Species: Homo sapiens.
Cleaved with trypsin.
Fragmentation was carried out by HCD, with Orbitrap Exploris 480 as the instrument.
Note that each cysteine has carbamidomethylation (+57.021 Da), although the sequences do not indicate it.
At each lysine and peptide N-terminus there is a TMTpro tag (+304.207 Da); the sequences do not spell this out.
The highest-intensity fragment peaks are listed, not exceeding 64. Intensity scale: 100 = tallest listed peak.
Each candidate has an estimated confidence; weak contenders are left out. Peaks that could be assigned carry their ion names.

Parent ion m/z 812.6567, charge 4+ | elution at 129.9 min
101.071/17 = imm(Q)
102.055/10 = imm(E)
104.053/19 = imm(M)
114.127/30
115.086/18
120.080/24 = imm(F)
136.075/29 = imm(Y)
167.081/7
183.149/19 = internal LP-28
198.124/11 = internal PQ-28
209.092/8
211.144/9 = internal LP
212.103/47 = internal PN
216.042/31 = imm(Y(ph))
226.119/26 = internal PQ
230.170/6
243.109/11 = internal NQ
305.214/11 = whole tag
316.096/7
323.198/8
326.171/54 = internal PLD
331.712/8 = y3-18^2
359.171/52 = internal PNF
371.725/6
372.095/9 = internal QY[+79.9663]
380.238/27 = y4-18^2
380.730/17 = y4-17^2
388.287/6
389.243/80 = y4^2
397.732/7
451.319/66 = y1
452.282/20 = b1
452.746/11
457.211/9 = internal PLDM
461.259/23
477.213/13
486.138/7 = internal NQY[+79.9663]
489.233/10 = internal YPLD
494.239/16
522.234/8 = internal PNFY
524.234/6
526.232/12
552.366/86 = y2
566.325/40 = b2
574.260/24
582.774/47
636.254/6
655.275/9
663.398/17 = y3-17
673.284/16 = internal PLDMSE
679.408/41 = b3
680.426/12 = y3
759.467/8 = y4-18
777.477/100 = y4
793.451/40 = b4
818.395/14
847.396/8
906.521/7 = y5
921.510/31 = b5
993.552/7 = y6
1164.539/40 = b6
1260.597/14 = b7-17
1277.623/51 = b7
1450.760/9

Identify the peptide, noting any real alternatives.
FNLNQY[+79.9663]LPNFYPLDMSEPQTK
How sure: confident, 99%

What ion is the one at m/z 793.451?
The peak at m/z 793.451 is b4: the first 4 residues (FNLN), charge 1+.

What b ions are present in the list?
b1, b2, b3, b4, b5, b6 and b7.

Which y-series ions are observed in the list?
y1, y2, y3, y4, y5 and y6.

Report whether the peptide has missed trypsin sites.
None present.